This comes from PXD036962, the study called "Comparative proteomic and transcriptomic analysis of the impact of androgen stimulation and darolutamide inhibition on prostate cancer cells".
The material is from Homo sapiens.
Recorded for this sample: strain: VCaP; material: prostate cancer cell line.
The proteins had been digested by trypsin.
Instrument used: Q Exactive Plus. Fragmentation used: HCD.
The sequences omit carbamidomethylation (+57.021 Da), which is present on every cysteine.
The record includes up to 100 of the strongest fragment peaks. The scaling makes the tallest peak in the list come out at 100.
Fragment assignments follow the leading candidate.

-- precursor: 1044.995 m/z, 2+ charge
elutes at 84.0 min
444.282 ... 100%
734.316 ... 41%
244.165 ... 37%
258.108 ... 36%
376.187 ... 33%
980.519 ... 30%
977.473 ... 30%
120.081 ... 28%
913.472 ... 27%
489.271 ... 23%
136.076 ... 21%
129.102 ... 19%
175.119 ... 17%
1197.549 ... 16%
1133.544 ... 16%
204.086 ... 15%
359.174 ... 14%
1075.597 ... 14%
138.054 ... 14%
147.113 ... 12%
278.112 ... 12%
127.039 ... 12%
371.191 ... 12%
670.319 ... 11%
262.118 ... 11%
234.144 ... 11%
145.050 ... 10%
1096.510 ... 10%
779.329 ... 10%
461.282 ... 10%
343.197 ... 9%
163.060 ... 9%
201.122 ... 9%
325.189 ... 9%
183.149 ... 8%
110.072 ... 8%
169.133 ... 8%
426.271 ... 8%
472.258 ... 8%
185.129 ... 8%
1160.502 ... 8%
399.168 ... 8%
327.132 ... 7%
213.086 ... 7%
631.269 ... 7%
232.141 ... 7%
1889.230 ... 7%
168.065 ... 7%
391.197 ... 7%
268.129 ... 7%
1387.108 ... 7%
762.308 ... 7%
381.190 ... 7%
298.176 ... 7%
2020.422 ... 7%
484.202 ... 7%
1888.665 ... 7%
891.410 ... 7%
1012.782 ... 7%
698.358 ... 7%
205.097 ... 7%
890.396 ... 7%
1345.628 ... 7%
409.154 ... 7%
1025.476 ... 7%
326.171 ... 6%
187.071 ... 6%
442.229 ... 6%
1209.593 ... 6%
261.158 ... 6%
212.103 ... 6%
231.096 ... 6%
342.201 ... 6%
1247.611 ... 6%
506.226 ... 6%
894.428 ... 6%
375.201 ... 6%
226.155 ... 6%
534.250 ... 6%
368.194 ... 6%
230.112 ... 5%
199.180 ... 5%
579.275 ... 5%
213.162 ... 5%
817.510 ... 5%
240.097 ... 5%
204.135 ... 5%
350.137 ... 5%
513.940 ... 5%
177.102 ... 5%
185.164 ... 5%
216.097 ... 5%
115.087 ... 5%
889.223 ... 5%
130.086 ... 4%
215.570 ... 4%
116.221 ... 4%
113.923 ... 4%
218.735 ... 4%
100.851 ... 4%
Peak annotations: 147.113: y(1); 244.165: y(2); 506.226: y(4); 977.473: y(8); 1197.549: y(10); 187.071: b(2); 258.108: b(3); 371.191: b(4); 534.250: b(5); 779.329: b(7); 129.102: y(1)-H2O; 130.086: y(1)-NH3; 226.155: y(2)-H2O; 442.229: y(4)-CH4SO; 913.472: y(8)-CH4SO; 240.097: b(3)-H2O; 631.269: b(6)-NH3; 762.308: b(7)-NH3; 230.112: a(3); 343.197: a(4); 359.174: internal NMI; 375.201: internal NFI; 391.197: internal IYN; 409.154: internal YNM; 734.316: internal PNFIM[+15.9949]D; 120.081: F immonium; 136.076: Y immonium
Suggested sequence: ADAIYNMIGYPNFIM[+15.9949]DPK - 99%
Elemental formula: C95H141N21O28S2 | Calculated mass: 2087.9696 Da | Intensity explained: 36% | Precursor neutral mass: 2087.975 Da | Residues whose order the peaks leave open: A1-D2, N6-M7, G9-Y10, P11-I14, M15-D16